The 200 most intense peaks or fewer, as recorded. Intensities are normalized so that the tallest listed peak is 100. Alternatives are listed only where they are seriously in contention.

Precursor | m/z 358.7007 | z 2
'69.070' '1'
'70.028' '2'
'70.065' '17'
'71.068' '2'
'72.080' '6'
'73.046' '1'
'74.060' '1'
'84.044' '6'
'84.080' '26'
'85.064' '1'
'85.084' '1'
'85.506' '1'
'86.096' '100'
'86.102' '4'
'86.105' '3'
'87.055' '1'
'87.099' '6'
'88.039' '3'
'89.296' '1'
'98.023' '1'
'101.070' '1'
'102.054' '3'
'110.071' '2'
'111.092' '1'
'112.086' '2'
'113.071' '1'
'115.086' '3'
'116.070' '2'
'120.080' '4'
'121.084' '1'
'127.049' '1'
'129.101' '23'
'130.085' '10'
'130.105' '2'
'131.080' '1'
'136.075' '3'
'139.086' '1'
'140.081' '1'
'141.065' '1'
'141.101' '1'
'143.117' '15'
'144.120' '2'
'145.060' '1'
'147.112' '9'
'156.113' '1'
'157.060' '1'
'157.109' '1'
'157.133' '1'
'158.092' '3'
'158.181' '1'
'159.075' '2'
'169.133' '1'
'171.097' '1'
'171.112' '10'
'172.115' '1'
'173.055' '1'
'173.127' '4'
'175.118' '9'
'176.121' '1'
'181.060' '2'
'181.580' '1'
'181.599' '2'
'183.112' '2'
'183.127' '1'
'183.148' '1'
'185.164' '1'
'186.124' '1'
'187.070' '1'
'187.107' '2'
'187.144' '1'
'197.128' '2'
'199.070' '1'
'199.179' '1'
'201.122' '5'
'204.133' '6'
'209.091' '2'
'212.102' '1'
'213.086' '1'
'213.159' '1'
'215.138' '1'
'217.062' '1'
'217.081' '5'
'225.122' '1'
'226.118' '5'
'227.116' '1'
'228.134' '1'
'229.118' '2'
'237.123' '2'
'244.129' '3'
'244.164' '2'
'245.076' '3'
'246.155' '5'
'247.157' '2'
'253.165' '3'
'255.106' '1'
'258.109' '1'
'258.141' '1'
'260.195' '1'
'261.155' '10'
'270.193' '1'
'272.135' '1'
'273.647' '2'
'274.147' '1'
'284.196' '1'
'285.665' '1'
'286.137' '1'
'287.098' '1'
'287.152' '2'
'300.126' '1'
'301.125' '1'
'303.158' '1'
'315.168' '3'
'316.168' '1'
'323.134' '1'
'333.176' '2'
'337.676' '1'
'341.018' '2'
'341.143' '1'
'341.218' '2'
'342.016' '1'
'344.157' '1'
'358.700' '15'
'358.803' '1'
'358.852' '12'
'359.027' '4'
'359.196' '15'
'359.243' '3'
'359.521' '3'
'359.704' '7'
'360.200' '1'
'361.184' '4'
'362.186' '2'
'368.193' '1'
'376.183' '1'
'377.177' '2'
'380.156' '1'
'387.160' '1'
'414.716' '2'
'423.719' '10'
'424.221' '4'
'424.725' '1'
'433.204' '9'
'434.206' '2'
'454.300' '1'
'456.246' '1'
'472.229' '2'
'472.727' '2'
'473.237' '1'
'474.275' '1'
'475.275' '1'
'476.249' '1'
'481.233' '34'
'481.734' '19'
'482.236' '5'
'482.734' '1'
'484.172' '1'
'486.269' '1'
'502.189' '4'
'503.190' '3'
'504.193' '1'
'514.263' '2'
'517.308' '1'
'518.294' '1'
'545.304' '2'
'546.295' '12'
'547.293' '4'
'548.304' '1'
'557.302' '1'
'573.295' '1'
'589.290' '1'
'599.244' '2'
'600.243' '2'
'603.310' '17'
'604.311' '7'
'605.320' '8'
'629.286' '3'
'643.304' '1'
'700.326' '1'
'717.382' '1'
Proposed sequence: LGLGN(deam)NK (98%)
Monoisotopic mass: 715.3865 Da
Matched intensity: 43%
Source protein: Asporin (ASPN, Q9BXN1)
Position in protein: 270-276
Order not fixed by the main ion series: none
Peak annotations: y1 at 147.112, y2 at 261.155, y3 at 376.183, y4 at 433.204, y5 at 546.295, y5(2+) at 273.647, y6 at 603.310, b2 at 171.112, b3 at 284.196, b4 at 341.218, b5 at 456.246, y1-H2O at 129.101, y1-NH3 at 130.085, y2-NH3 at 244.129, a2 at 143.117, prec(2+) at 358.700, int. GN(deam)-CO at 145.060, int. GN(deam) at 173.055, int. GLG at 228.134, int. LGN(deam) at 286.137, int. GN(deam)N at 287.098, imm. K-NH3 at 84.080, imm. L/I at 86.096, imm. N at 87.055, imm. K-NH3 iso1 at 85.084, y1-H2O iso1 at 130.105, a2 iso1 at 144.120, b2 iso1 at 172.115, y5(2+) iso1 at 274.147, y4 iso1 at 434.206, y6 iso1 at 604.311

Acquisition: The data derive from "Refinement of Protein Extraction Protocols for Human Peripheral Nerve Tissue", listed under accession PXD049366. Sample source (organism): Homo sapiens. Recorded for this sample: material: sural nerve tissue, fresh frozen; extract: RIPA buffer then 8 M urea, Bullet Blender; dose: 10000 µg tissue. Protease: trypsin. Fragment spectra were generated by HCD and measured on Orbitrap Eclipse.